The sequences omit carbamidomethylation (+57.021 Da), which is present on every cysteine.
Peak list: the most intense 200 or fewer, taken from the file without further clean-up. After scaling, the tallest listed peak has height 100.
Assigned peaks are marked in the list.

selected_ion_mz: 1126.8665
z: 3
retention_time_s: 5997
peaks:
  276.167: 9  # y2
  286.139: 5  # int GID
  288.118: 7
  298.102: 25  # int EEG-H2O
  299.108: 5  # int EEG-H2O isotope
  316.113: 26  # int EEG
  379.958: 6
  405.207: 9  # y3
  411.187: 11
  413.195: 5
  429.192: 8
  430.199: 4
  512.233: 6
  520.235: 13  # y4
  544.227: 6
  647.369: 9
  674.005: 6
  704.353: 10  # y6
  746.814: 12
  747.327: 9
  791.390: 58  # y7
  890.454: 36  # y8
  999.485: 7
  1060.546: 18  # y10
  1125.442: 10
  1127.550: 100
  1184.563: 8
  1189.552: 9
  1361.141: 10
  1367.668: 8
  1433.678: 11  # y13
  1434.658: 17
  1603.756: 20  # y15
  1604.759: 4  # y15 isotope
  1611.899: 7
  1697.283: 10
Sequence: FTVM(+15.99)DTNGENPVNGIVAGIDEEGLVSALDETR (probable, 90%)
Molecular formula: C142H228N38O55S; Precursor error: -4.6 ppm; Explained intensity: 48%; Bonds covered: 9 of 31; Source protein: Ubiquitin-activating enzyme E1 1 (SMACR_01774, A0A8S9A3E3); Protein positions: 187-218; Neutral mass: 3377.578 Da; Order not shown by the fragments: F1-A17, G18-I19, D20-E22, G23-L24, A27-L28, T31-R32

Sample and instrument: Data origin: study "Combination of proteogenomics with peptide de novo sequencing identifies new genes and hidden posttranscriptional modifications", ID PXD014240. Sample species: Sordaria macrospora. The sample: strain: R19027 (wild type); genotype: wild type; genome: PRJNA391581; material: mycelium; time: 7 days; medium: BMM liquid medium; method: trypsin digestion, pH 8. Cleavage enzyme: trypsin.